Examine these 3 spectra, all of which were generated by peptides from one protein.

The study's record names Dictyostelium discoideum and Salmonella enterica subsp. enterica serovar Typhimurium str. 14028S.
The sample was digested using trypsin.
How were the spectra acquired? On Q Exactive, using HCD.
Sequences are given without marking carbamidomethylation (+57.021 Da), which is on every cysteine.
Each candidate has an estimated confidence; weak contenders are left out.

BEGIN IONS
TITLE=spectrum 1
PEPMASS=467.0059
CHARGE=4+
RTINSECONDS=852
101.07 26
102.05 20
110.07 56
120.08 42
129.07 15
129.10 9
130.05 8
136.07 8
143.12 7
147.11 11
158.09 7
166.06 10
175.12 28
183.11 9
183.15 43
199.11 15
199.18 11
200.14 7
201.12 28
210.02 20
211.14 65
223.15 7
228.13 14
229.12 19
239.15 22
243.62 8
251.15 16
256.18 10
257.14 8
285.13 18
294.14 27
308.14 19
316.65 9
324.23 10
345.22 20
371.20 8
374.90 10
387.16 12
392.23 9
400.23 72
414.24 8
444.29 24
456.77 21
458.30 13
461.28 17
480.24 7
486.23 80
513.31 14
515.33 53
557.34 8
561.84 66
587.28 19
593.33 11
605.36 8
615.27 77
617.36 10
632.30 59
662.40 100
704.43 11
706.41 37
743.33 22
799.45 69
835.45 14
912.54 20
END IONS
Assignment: VRDDEQPLIHFAVAVR (very high, 99%)
Peaks accounted for: 175.12 [y1+] | 345.22 [y3+] | 444.29 [y4+] | 515.33 [y5+] | 662.40 [y6+] | 799.45 [y7+] | 400.23 [y7++] | 912.54 [y8+] | 456.77 [y8++] | 513.31 [y9++] | 561.84 [y10++] | 374.90 [y10+++] | 256.18 [b2+] | 371.20 [b3+] | 486.23 [b4+] | 243.62 [b4++] | 615.27 [b5+] | 308.14 [b5++] | 743.33 [b6+] | 158.09 [y1-NH3+] | 617.36 [y11-NH3++] | 239.15 [b2-NH3+] | 120.08 [b2-NH3++] | 587.28 [a5+] | 183.15 [PL-CO internal] | 211.14 [PL internal] | 223.15 [IH-CO internal] | 251.15 [IH internal] | 257.14 [HF-CO internal] | 285.13 [HF internal] | 324.23 [PLI internal] | 387.16 [RDD internal] | 461.28 [PLIH internal] | 101.07 [imm. Q] | 102.05 [imm. E] | 110.07 [imm. H]

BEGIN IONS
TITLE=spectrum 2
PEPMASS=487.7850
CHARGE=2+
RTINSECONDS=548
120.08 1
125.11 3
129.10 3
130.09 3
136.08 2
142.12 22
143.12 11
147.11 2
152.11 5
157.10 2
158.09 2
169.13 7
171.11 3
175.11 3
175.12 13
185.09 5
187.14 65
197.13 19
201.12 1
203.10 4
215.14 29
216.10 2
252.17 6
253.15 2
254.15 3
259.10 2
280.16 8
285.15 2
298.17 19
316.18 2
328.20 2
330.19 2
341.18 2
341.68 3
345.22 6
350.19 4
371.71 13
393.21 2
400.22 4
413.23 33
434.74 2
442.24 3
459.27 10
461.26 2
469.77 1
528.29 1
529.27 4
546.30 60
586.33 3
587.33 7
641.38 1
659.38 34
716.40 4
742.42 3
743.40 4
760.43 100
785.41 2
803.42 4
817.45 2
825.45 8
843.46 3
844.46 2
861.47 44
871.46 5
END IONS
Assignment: ITTLSNGIR (very high, 99%)
Peaks accounted for: 175.12 [y1+] | 345.22 [y3+] | 459.27 [y4+] | 546.30 [y5+] | 659.38 [y6+] | 330.19 [y6++] | 760.43 [y7+] | 861.47 [y8+] | 215.14 [b2+] | 316.18 [b3+] | 158.09 [y1-NH3+] | 328.20 [y3-NH3+] | 442.24 [y4-NH3+] | 528.29 [y5-H2O+] | 529.27 [y5-NH3+] | 641.38 [y6-H2O+] | 742.42 [y7-H2O+] | 743.40 [y7-NH3+] | 371.71 [y7-H2O++] | 843.46 [y8-H2O+] | 197.13 [b2-H2O+] | 298.17 [b3-H2O+] | 187.14 [a2+] | 143.12 [GI-CO internal] | 171.11 [GI internal] | 175.11 [TT-CO internal] | 185.09 [TT-H2O internal] | 201.12 [LS internal] | 203.10 [TT internal] | 259.10 [SNG internal] | 285.15 [NGI internal]

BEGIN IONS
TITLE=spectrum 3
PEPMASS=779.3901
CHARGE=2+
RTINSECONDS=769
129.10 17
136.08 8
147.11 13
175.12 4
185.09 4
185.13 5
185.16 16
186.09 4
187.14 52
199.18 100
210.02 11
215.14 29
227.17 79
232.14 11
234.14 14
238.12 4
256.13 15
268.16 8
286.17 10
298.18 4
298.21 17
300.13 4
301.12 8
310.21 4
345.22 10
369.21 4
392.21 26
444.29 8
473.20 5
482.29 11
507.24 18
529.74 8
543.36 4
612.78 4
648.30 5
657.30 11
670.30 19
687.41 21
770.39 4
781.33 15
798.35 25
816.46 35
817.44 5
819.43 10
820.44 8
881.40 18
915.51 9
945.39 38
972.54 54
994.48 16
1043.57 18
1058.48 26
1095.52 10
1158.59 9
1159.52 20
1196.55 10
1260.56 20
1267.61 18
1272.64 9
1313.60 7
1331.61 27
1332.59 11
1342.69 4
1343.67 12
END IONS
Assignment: LLATTLM[+15.9949]QYDGTSK (high, 90%)
Peaks accounted for: 147.11 [y1+] | 234.14 [y2+] | 392.21 [y4+] | 507.24 [y5+] | 670.30 [y6+] | 798.35 [y7+] | 945.39 [y8+] | 473.20 [y8++] | 1058.48 [y9+] | 529.74 [y9++] | 1159.52 [y10+] | 1260.56 [y11+] | 1331.61 [y12+] | 227.17 [b2+] | 298.21 [b3+] | 129.10 [y1-H2O+] | 781.33 [y7-NH3+] | 881.40 [y8-CH4SO+] | 994.48 [y9-CH4SO+] | 1267.61 [y12-CH4SO+] | 1313.60 [y12-H2O+] | 657.30 [y12-H2O++] | 482.29 [b5-H2O+] | 199.18 [a2+] | 770.39 [prec-H2O++] | 185.13 [LA internal] | 136.08 [imm. Y]
Likely also present: TIANNAGVEGSVVIGR, 2+, precursor 778.92. Ions: 175.12 [y1+] | 215.14 [b2+] | 232.14 [y2+] | 286.17 [b3+] | 345.22 [y3+] | 444.29 [y4+] | 543.36 [y5+] | 687.41 [y7+] | 816.46 [y8+] | 972.54 [y10+] | 1043.57 [y11+]

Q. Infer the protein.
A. Mitochondrial-processing peptidase subunit beta (mppB, Q4W6B5, Dictyostelium discoideum).

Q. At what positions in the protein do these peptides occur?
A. ITTLSNGIR (37-45), VRDDEQPLIHFAVAVR (266-281), LLATTLMQYDGTSK (384-397).

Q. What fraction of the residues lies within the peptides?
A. The covered part amounts to 39 of 469 residues (8%).